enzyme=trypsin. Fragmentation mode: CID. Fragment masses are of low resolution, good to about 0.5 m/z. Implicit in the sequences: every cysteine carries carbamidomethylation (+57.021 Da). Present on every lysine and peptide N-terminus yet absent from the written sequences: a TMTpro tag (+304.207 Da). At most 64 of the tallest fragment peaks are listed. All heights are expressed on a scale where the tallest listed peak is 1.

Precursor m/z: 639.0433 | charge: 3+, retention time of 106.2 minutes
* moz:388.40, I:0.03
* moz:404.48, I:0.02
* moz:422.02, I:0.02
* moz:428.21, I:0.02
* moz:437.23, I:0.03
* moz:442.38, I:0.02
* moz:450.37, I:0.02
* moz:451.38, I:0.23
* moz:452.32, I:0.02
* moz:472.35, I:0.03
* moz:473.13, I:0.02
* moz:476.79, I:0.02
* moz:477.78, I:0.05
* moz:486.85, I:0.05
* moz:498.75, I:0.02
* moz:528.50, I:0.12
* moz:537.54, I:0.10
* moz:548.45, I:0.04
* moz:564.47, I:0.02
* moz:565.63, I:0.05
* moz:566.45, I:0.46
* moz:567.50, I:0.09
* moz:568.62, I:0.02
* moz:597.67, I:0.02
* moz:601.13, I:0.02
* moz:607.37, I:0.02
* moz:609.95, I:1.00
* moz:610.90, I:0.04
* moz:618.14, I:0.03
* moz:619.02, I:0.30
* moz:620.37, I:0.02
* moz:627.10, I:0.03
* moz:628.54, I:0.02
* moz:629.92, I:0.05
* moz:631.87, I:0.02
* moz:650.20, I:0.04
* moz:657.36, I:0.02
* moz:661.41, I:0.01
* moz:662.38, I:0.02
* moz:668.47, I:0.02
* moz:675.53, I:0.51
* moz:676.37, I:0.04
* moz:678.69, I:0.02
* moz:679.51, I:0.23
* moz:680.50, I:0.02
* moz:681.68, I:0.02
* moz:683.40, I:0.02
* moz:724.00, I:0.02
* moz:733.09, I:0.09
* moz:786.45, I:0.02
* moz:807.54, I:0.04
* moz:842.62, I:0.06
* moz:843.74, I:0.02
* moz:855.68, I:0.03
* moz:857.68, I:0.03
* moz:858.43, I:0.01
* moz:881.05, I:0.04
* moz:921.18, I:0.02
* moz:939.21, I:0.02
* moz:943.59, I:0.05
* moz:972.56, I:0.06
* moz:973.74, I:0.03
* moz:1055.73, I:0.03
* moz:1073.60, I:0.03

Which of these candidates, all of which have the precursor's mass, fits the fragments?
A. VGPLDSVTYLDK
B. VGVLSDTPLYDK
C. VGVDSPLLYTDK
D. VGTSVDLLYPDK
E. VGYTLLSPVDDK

A: VGPLDSVTYLDK. How many b and y ions does each candidate match? 12 for A, 8 for B, 10 for C, 4 for D and 4 for E.

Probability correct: 0.99
Peak annotations:
m/z 451.38: y1+
m/z 452.32: y1+ isotope
m/z 472.35: y5++
m/z 486.85: b7++
m/z 528.50: b8-H2O++
m/z 537.54: b8++
m/z 548.45: y2-H2O+
m/z 565.63: y7++
m/z 566.45: y2+
m/z 567.50: y2+ isotope
m/z 609.95: b9-H2O++
m/z 619.02: b9++
m/z 675.53: b10++
m/z 679.51: y3+
m/z 680.50: y3+ isotope
m/z 733.09: b11++
m/z 842.62: y4+
m/z 843.74: y4+ isotope
m/z 943.59: y5+
m/z 972.56: b7+
m/z 973.74: b7+ isotope
m/z 1073.60: b8+